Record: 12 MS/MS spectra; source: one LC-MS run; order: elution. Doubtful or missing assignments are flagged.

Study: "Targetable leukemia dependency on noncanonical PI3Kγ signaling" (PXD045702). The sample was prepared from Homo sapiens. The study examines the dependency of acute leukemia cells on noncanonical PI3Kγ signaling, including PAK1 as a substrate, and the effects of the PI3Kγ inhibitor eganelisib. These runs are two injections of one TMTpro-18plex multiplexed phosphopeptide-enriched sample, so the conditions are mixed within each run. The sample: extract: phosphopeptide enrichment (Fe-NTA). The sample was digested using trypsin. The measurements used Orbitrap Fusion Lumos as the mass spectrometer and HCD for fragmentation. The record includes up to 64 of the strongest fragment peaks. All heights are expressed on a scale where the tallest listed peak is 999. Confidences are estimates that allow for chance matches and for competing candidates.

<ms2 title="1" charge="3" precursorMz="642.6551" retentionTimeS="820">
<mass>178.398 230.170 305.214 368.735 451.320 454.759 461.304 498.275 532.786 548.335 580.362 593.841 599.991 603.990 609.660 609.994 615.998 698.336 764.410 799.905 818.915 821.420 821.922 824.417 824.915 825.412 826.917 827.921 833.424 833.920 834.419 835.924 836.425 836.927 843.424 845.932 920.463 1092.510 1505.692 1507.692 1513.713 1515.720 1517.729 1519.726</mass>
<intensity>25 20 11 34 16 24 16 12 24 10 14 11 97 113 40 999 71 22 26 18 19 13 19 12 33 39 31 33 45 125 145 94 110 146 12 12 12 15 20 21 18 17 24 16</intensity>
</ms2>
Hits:
1. [TMTpro]-GVSSES[Phospho]SGDREK[TMTpro] (95%)
Precursor error: +2.4 ppm | Backbone bonds with an ion: 8 of 11 | Protein match: Splicing factor 3B subunit 2 (SF3B2, Q13435) | Observed mass: 1924.943 Da | Residues the ladder does not order: G1-V2, S4-E5, G8-D9
Marked peaks:
cleaved tag: 305.214
y(3)²⁺: 368.735
y(1): 451.320
y(5)²⁺: 454.759
b(2): 461.304
y(6)²⁺: 498.275
y(7)-H3PO4²⁺: 532.786
b(3): 548.335
y(2): 580.362
prec-H3PO4³⁺: 609.994
b(5): 764.410
b(6)-H3PO4: 833.424
b(7)-H3PO4: 920.463
b(9)-H3PO4: 1092.510

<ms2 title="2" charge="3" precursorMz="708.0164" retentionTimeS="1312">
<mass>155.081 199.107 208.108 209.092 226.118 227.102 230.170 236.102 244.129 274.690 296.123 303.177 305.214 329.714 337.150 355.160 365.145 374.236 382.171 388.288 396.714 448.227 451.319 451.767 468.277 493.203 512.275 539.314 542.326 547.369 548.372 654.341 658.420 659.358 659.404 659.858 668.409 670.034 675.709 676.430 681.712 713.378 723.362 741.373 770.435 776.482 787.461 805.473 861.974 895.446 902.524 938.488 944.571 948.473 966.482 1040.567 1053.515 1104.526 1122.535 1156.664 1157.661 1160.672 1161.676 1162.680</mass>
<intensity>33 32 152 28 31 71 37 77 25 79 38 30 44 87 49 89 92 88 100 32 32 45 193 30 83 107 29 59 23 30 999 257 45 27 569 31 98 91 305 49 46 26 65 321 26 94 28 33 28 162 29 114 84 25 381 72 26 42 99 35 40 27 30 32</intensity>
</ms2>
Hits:
1. [TMTpro]-YADSPGASS[Phospho]PEQPK[TMTpro] (98%)
Precursor error: -0.1 ppm | Backbone bonds with an ion: 12 of 13 | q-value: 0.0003 | Protein match: ETS-related transcription factor Elf-1 (ELF1, P32519) | Observed mass: 2121.027 Da | Residues the ladder does not order: P5-G6
Marked peaks:
int PG: 155.081
int PE-CO: 199.107
int PE-H2O: 209.092
int QP: 226.118
int PE: 227.102
y(2)²⁺: 274.690
cleaved tag: 305.214
int PEQ-H2O: 337.150
int PEQ: 355.160
y(1): 451.319
y(5)²⁺: 451.767
b(1): 468.277
b(2): 539.314
y(2): 548.372
b(3): 654.341
y(3)-H2O: 658.420
y(3)-NH3: 659.404
y(3): 676.430
a(4): 713.378
b(4)-H2O: 723.362
b(4): 741.373
y(4)-H2O: 787.461
y(4): 805.473
b(6): 895.446
y(5): 902.524
a(7): 938.488
b(7)-H2O: 948.473
b(7): 966.482
b(8): 1053.515
b(9)-H3PO4: 1122.535

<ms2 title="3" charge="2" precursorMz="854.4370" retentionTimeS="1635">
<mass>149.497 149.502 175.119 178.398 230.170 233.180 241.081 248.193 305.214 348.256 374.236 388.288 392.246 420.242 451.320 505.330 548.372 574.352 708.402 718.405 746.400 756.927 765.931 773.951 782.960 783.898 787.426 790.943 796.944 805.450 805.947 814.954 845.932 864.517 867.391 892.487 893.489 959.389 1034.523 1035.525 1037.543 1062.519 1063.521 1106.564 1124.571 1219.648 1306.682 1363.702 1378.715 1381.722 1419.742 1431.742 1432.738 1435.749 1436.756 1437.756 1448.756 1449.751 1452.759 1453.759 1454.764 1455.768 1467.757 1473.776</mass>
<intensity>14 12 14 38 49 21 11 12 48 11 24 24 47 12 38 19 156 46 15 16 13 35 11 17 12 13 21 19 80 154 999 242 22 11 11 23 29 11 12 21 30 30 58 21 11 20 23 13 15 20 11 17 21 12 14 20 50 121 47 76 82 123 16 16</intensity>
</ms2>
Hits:
1. [TMTpro]-SLS[Phospho]GSSPC[Carbamidomethyl]PK[TMTpro] (80%)
2. [TMTpro]-SLSGS[Phospho]SPC[Carbamidomethyl]PK[TMTpro] (15%)
The peaks do not settle the modification site.
Protein match: Serine/arginine repetitive matrix protein 2 (SRRM2, Q9UQ35) | Observed mass: 1706.859 Da
Marked peaks for the first candidate:
cleaved tag: 305.214
b(1): 392.246
y(1): 451.320
b(2): 505.330
y(2): 548.372
b(3)-H3PO4: 574.352
y(3): 708.402
b(5)-H3PO4: 718.405
y(4): 805.450
y(5): 892.487
b(8)-H3PO4: 1062.519

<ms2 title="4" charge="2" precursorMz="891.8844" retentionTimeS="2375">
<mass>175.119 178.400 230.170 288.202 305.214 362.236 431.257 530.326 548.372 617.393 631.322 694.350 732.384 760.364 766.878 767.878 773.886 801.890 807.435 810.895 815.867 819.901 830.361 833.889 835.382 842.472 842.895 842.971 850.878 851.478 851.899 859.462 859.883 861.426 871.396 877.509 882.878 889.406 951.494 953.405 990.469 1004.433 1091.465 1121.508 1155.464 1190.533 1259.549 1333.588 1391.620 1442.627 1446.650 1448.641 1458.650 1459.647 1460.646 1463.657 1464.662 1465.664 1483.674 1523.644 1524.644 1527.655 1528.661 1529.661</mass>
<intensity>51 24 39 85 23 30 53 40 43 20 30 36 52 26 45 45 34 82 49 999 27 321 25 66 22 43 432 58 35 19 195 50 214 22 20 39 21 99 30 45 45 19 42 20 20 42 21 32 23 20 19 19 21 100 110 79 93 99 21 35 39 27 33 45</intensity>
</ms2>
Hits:
1. [TMTpro]-GS[Phospho]VSDEEMM[Oxidation]ELR (90%)
2. [TMTpro]-GS[Phospho]VSDEEM[Oxidation]MELR (5%)
The peaks do not settle the modification site.
Precursor error: +0.3 ppm | Backbone bonds with an ion: 5 of 11 | Protein match: Plastin-2 (LCP1, P13796) | Observed mass: 1781.754 Da | Residues the ladder does not order: S2-V3, S4-D5, E6-E10
Marked peaks for the first candidate:
y(1): 175.119
y(2): 288.202
cleaved tag: 305.214
b(1): 362.236
b(2)-H3PO4: 431.257
b(3)-H3PO4: 530.326
y(5)-CH4SO: 631.322
b(5)-H3PO4: 732.384
y(6)-CH4SO: 760.364
b(5): 830.361
prec-H3PO4²⁺: 842.895
prec-CH4SO²⁺: 859.883
b(6)-H3PO4: 861.426
prec-H2O²⁺: 882.878
y(7)-CH4SO: 889.406
y(7): 953.405
b(7)-H3PO4: 990.469
y(8)-CH4SO: 1004.433
y(9)-CH4SO: 1091.465
b(8)-H3PO4: 1121.508
y(9): 1155.464
y(10)-CH4SO: 1190.533

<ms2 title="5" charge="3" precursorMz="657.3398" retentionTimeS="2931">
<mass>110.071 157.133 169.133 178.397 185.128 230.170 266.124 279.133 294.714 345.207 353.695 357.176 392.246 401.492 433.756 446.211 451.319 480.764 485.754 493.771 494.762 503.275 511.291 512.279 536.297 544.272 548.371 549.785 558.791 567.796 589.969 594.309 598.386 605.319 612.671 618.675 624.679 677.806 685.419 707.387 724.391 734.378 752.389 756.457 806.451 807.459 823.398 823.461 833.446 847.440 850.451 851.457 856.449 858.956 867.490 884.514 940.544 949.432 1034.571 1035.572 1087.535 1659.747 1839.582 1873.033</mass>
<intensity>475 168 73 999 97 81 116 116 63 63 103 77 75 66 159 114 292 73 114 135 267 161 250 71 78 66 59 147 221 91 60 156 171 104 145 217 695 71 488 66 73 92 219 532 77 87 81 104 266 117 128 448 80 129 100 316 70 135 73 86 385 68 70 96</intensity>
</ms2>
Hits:
1. [TMTpro]-SGSS[Phospho]FVHQASFK[TMTpro] (95%)
Precursor error: +1.0 ppm | Backbone bonds with an ion: 8 of 11 | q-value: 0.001 | Protein match: E3 SUMO-protein ligase RanBP2 (RANBP2, P49792) | Observed mass: 1968.998 Da | Residues the ladder does not order: G2-S3, S4-V6
Marked peaks:
H immonium: 110.071
int HQ: 266.124
b(1): 392.246
y(5)-H2O²⁺: 433.756
y(1): 451.319
b(7)-H3PO4²⁺: 494.762
y(6)²⁺: 511.291
b(3): 536.297
b(8)-H3PO4²⁺: 558.791
b(9)-H3PO4²⁺: 594.309
y(2): 598.386
b(4)-H3PO4: 605.319
prec-H3PO4³⁺: 624.679
b(10)-H2O²⁺: 677.806
y(3): 685.419
b(5)-H3PO4: 752.389
y(4): 756.457
b(6)-H3PO4: 851.457
y(5)-NH3: 867.490
y(5): 884.514
b(6): 949.432

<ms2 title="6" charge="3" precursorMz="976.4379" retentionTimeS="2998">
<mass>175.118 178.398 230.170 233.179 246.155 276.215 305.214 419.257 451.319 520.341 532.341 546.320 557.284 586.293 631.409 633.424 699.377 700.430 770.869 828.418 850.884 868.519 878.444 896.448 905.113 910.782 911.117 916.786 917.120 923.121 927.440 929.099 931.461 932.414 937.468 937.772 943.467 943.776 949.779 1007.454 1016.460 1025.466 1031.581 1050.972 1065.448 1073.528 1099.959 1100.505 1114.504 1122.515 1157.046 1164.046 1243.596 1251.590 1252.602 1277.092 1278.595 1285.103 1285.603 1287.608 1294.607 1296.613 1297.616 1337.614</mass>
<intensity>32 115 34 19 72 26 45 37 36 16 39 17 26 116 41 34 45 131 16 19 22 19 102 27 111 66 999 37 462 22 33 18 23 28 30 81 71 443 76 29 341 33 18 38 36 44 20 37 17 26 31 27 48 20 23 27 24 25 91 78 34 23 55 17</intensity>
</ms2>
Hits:
1. [TMTpro]-NLVS[Phospho]PAYC[Carbamidomethyl]TQES[Phospho]REEIPGGEAR (70%)
2. [TMTpro]-NLVS[Phospho]PAYC[Carbamidomethyl]T[Phospho]QESREEIPGGEAR (25%)
The peaks do not settle the modification site.
Protein match: Gamma-taxilin (TXLNG, Q9NUQ3) | Observed mass: 2926.292 Da
Marked peaks for the first candidate:
y(1): 175.118
y(2): 246.155
cleaved tag: 305.214
b(1): 419.257
b(2): 532.341
y(10)²⁺: 557.284
y(6): 586.293
b(3): 631.409
y(7): 699.377
b(4)-H3PO4: 700.430
y(14)-H3PO4²⁺: 770.869
y(8): 828.418
y(15)-H3PO4²⁺: 850.884
b(6)-H3PO4: 868.519
y(16)-H3PO4²⁺: 932.414
prec-H3PO4³⁺: 943.776
y(18)-H3PO4²⁺: 1016.460
b(7)-H3PO4: 1031.581
y(18)²⁺: 1065.448
y(19)-H3PO4²⁺: 1099.959
b(16)-H3PO4²⁺: 1122.515

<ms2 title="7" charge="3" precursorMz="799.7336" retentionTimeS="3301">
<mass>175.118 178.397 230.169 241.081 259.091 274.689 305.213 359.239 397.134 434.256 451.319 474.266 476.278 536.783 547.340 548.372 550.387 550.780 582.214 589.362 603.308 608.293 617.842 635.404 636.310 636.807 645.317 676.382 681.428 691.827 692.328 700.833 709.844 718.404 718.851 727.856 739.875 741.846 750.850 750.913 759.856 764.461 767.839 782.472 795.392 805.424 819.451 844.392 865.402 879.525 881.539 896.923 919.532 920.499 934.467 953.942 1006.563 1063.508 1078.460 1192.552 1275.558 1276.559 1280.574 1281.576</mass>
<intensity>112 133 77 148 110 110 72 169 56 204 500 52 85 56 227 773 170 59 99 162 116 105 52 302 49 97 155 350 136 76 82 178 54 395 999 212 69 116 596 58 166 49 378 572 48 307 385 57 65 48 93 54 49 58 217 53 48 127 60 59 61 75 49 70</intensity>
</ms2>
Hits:
1. [TMTpro]-GNIETTS[Phospho]EDGQVFSPK[TMTpro] (95%)
Precursor error: +1.3 ppm | Backbone bonds with an ion: 10 of 15 | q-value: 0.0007 | Protein match: Zinc finger CCCH domain-containing protein 13 (ZC3H13, Q5T200) | Observed mass: 2396.179 Da | Residues the ladder does not order: G1-N2, S7-Q11
Marked peaks:
y(2)²⁺: 274.689
cleaved tag: 305.213
y(1): 451.319
b(2): 476.278
y(2): 548.372
b(3): 589.362
y(3): 635.404
b(4): 718.404
y(4)-H2O: 764.461
y(4): 782.472
b(5): 819.451
y(5): 881.539
b(6): 920.499

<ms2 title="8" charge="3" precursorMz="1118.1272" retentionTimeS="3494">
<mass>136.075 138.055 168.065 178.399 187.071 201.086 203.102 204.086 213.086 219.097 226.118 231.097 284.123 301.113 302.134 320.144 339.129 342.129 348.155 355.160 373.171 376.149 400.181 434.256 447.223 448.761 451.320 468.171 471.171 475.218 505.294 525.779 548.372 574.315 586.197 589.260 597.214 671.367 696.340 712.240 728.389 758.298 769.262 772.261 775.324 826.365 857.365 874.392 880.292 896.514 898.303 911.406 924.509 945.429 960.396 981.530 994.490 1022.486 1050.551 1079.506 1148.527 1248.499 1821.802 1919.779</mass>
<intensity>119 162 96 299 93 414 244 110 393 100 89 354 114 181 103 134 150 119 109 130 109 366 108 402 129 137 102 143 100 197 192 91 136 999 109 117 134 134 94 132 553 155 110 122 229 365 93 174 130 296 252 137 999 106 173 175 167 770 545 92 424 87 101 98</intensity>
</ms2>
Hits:
1. [TMTpro]-EAS[Phospho]PGPVGS[Phospho]PDEEDGEPDYVNGEVAATEA (90%)
Precursor error: +1.3 ppm | Backbone bonds with an ion: 7 of 28 | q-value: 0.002 | Protein match: Linker for activation of T-cells family member 2 (LAT2, Q9GZY6) | Observed mass: 3351.360 Da | Residues the ladder does not order: S3-G5, P6-V7, S9-A26, E28-A29
Marked peaks:
Y immonium: 136.075
int GE: 187.071
y(2)-H2O: 201.086
int TE-CO: 203.102
int PD: 213.086
y(2): 219.097
int TE: 231.097
int GEP: 284.123
int NGE: 301.113
y(3)-H2O: 302.134
y(3): 320.144
int PDE: 342.129
y(4)-H2O: 373.171
int PDY: 376.149
int VNGE: 400.181
b(1): 434.256
int PDEE: 471.171
int PDYV: 475.218
b(2): 505.294
b(3)-H3PO4: 574.315
int PDEED: 586.197
int PDYVN: 589.260
b(4)-H3PO4: 671.367
b(5)-H3PO4: 728.389
b(5): 826.365
b(7)-H3PO4: 924.509
b(8)-H3PO4: 981.530
a(7): 994.490
b(7): 1022.486
b(8): 1079.506
b(9)-H3PO4: 1148.527
b(16)-H3PO4: 1919.779

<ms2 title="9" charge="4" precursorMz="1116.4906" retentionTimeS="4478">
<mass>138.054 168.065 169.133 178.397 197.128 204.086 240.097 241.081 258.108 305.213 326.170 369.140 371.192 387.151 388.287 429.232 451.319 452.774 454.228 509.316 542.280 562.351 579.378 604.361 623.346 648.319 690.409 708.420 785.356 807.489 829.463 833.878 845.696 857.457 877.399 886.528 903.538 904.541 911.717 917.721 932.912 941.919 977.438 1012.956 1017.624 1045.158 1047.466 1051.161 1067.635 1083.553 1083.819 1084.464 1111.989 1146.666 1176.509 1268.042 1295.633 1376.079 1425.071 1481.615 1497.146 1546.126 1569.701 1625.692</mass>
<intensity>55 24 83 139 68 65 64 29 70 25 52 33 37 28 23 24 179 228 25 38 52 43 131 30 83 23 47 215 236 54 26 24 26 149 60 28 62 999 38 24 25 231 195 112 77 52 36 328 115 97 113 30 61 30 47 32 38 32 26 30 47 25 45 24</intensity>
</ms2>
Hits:
1. [TMTpro]-NGFPHPEPDC[Carbamidomethyl]NPSEAAS[Phospho]EESNS[Phospho]EIEQEIPVEQK[TMTpro] (50%)
2. [TMTpro]-NGFPHPEPDC[Carbamidomethyl]NPSEAAS[Phospho]EES[Phospho]NSEIEQEIPVEQK[TMTpro] (45%)
The peaks do not settle the modification site.
Protein match: Nucleolar RNA helicase 2 (DDX21, Q9NR30) | Observed mass: 4461.933 Da
Marked peaks for the first candidate:
int PV-CO: 169.133
int PV: 197.128
int EQ-H2O: 240.097
int EQ: 258.108
cleaved tag: 305.213
int PVE: 326.170
int EQE-H2O: 369.140
int IEQ: 371.192
int EQE: 387.151
b(5)²⁺: 429.232
y(1): 451.319
y(5)²⁺: 452.774
int PVEQ: 454.228
y(6)²⁺: 509.316
b(7)²⁺: 542.280
y(2)-NH3: 562.351
y(2): 579.378
b(3): 623.346
b(9)²⁺: 648.319
y(3)-H2O: 690.409
y(3): 708.420
b(11)²⁺: 785.356
y(4): 807.489
a(5): 829.463
b(12)²⁺: 833.878
b(5): 857.457
b(13)²⁺: 877.399
y(5)-H2O: 886.528
y(5): 904.541
b(14)-H2O²⁺: 932.912
b(14)²⁺: 941.919
b(15)²⁺: 977.438
b(16)²⁺: 1012.956
y(6): 1017.624
b(17)-H3PO4²⁺: 1047.466
b(7): 1083.553
prec-H2O⁴⁺: 1111.989
y(7): 1146.666
b(19)-H3PO4²⁺: 1176.509
b(9): 1295.633
b(23)-H3PO4²⁺: 1425.071
b(24)-H3PO4²⁺: 1481.615
b(25)-H3PO4²⁺: 1546.126
b(11): 1569.701

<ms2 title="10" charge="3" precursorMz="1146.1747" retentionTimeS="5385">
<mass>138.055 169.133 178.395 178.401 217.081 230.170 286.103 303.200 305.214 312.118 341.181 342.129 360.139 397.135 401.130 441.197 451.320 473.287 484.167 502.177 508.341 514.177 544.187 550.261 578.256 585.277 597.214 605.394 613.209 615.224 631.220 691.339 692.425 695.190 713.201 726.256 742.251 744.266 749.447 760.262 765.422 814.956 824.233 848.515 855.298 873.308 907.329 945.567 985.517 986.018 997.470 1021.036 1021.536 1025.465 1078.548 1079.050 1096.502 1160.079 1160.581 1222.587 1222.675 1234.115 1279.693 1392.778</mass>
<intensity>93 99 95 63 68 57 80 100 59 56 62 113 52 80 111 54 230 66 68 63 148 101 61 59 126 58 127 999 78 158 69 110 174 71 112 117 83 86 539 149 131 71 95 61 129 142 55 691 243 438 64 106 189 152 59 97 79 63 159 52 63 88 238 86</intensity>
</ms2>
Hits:
1. [Acetyl]-ASES[Phospho]DTEEFYDAPEDVHLGGGYPVGSPGK[TMTpro] (50%)
2. [Acetyl]-AS[Phospho]ESDTEEFYDAPEDVHLGGGYPVGSPGK[TMTpro] (45%)
The peaks do not settle the modification site.
Protein match: WD repeat-containing protein 44 (WDR44, Q5JSH3) | Observed mass: 3435.502 Da
Marked peaks for the first candidate:
int SE: 217.081
y(3)²⁺: 303.200
cleaved tag: 305.214
b(3)-H2O: 312.118
int PVGS: 341.181
int PED: 342.129
int TEE: 360.139
int PEDV: 441.197
y(1): 451.320
y(7)²⁺: 473.287
y(2): 508.341
b(5)-H3PO4: 514.177
int PEDVH: 578.256
y(3): 605.394
b(6)-H3PO4: 615.224
int PEDVHL: 691.339
y(4): 692.425
b(6)-H2O: 695.190
b(6): 713.201
b(7)-H3PO4: 744.266
y(5): 749.447
y(13)²⁺: 765.422
y(14)²⁺: 814.956
b(7)-H2O: 824.233
y(6): 848.515
b(8)-H3PO4: 873.308
y(7): 945.567
y(17)²⁺: 985.517
y(17)²⁺+i: 986.018
y(18)²⁺: 1021.036
y(18)²⁺+i: 1021.536
y(19)²⁺: 1078.548
y(19)²⁺+i: 1079.050
y(20)²⁺: 1160.079
y(20)²⁺+i: 1160.581
y(10): 1222.675
y(11): 1279.693
y(12): 1392.778

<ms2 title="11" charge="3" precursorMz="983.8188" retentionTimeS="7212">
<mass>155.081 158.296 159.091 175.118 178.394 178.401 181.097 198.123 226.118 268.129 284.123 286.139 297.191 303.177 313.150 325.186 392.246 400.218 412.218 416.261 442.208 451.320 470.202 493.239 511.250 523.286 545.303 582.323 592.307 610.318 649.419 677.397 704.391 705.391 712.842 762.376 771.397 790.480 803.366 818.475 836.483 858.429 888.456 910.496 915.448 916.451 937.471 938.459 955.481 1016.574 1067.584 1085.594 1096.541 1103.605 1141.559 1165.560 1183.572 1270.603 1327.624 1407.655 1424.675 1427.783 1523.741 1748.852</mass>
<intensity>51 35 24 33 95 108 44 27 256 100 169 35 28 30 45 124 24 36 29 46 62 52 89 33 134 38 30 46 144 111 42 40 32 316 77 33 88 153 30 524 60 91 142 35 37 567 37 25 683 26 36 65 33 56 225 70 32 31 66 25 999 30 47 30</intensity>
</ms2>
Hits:
1. [TMTpro]-SMS[Phospho]LIPTSPQVPGEWPSPEELGAR (99%)
Precursor error: +1.0 ppm | Backbone bonds with an ion: 17 of 23 | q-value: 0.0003 | Protein match: Protein Smaug homolog 2 (SAMD4B, Q5PRF9) | Observed mass: 2948.435 Da | Residues the ladder does not order: S3-L4, P6-S8, P9-Q10, P18-E19, G22-A23
Marked peaks:
int PG: 155.081
W immonium: 159.091
y(1): 175.118
int PQ-CO: 198.123
int PQ: 226.118
int PTS-H2O: 268.129
int PGE: 284.123
int PTS: 286.139
y(3): 303.177
int SPQ: 313.150
int PQV: 325.186
b(1): 392.246
int SPQV: 412.218
y(4): 416.261
int PGEW: 470.202
int PTSPQ: 511.250
b(2): 523.286
y(5): 545.303
b(3)-H3PO4: 592.307
int PTSPQV: 610.318
b(4)-H3PO4: 705.391
y(13)²⁺: 712.842
y(14)²⁺: 762.376
y(7): 771.397
b(4): 803.366
b(5)-H3PO4: 818.475
y(8): 858.429
a(5): 888.456
b(5): 916.451
y(9)-H2O: 937.471
y(9)-NH3: 938.459
y(9): 955.481
b(7)-H3PO4: 1016.574
b(7)-H2O: 1096.541
b(8)-H3PO4: 1103.605
y(10): 1141.559
b(8)-H2O: 1183.572
y(11): 1270.603
y(12): 1327.624
y(13)-NH3: 1407.655
y(13): 1424.675
b(11)-H3PO4: 1427.783
y(14): 1523.741
y(16): 1748.852

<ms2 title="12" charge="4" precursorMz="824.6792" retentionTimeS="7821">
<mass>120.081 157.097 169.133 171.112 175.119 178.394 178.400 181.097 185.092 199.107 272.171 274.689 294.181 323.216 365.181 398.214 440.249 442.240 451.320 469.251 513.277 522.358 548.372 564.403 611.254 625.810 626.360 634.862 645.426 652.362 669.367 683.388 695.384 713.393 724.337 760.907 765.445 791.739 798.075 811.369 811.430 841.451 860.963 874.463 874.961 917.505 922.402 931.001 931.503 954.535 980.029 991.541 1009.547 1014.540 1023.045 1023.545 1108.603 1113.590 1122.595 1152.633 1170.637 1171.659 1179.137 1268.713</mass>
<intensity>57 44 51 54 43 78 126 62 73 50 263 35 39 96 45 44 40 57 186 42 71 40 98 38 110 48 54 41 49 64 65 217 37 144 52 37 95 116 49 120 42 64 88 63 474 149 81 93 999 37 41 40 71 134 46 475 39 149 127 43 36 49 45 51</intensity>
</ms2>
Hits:
1. [TMTpro]-FAELPEFRPEEVLPSPTLQSLATS[Phospho]PR (90%)
2. [TMTpro]-FAELPEFRPEEVLPSPTLQSLAT[Phospho]SPR (5%)
The peaks do not settle the modification site.
Precursor error: +0.5 ppm | Backbone bonds with an ion: 15 of 25 | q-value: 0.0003 | Protein match: Protein capicua homolog (CIC, Q96RK0) | Observed mass: 3294.688 Da | Residues the ladder does not order: F1-E3, P5-E6, F7-E10, E11-V12, P16-T17, A22-S24
Marked peaks for the first candidate:
F immonium: 120.081
int PS-CO: 157.097
int PT-CO: 171.112
y(1): 175.119
int PT-H2O: 181.097
int PS: 185.092
int PT: 199.107
y(2): 272.171
int PTLQ: 440.249
y(4)-H3PO4: 442.240
y(5)-H3PO4: 513.277
y(5): 611.254
y(11)²⁺: 625.810
y(6)-H3PO4: 626.360
b(3): 652.362
y(7)-H3PO4: 713.393
y(6): 724.337
b(10)²⁺: 760.907
b(4): 765.445
y(7): 811.369
y(8)-H3PO4: 841.451
b(12)²⁺: 874.961
y(8)-NH3: 922.402
b(13)²⁺: 931.503
y(9)-H3PO4: 954.535
b(14)²⁺: 980.029
b(6): 991.541
b(15)-H2O²⁺: 1014.540
b(15)²⁺: 1023.545
b(17)-H2O²⁺: 1113.590
b(17)²⁺: 1122.595
y(11)-H3PO4: 1152.633
b(18)²⁺: 1179.137